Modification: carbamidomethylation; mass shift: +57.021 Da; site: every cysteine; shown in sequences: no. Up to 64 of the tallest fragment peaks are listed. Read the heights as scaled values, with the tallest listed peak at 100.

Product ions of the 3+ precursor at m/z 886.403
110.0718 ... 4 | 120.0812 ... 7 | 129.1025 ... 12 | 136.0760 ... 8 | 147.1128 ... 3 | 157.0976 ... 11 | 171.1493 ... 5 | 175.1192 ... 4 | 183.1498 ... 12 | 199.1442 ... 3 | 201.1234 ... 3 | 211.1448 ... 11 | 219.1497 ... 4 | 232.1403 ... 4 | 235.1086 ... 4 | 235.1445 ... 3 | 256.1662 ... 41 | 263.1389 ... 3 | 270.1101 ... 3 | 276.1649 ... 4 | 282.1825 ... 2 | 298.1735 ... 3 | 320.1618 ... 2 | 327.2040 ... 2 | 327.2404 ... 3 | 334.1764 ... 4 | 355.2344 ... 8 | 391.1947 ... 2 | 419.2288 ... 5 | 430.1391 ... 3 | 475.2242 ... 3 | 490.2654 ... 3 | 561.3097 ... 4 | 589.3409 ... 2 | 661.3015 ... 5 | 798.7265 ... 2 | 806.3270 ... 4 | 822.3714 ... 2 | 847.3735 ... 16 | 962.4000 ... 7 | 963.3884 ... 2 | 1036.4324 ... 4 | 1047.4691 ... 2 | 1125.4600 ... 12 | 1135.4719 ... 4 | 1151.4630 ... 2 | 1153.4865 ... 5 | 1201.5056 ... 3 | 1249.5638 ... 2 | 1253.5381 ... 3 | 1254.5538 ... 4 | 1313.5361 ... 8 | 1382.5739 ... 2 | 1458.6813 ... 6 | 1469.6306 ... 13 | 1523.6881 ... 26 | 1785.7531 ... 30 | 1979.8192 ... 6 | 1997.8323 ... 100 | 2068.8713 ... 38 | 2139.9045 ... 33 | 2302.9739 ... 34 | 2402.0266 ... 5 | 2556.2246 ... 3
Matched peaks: y1 = 175.1192; y2 = 232.1403; y4 = 475.2242; y5 = 661.3015; y7 = 847.3735; y8 = 962.4000; y9 = 1125.4600; y12 = 1469.6306; y15 = 1785.7531; y17 = 1997.8323; y18 = 2068.8713; y19 = 2139.9045; y20 = 2302.9739; y21 = 2402.0266; b2 = 157.0976; b3 = 256.1662; b4 = 355.2344; b6 = 589.3409; y17-H2O = 1979.8192; a2 = 129.1025; a4 = 327.2404; internal VV-CO = 171.1493; internal VV = 199.1442; internal YA = 235.1086; internal VY-CO = 235.1445; internal VY = 263.1389; internal PDG = 270.1101; internal VYA = 334.1764; internal PDGC = 430.1391; imm(Y) = 136.0760
Interpretation: GVVVYAAPDGCVSEKYDGEWNEGR [0.99]
Chemical formula: C115H169N31O40S
Explained intensity: 73%
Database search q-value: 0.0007
Protein: MORN repeat-containing protein 1 (Tb06.26G9.330, Q587D3)
Species: Trypanosoma brucei
Precursor neutral mass: 2656.187 Da

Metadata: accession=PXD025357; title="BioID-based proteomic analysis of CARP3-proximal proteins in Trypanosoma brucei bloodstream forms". The biological material was derived from Trypanosoma brucei. Sample conditions: material: cells; time: bloodstream form. Peptides were produced with trypsin as the protease. Spectrometer: Q Exactive. Where isotope peaks gave a fragment's charge, it was converted to its singly charged m/z.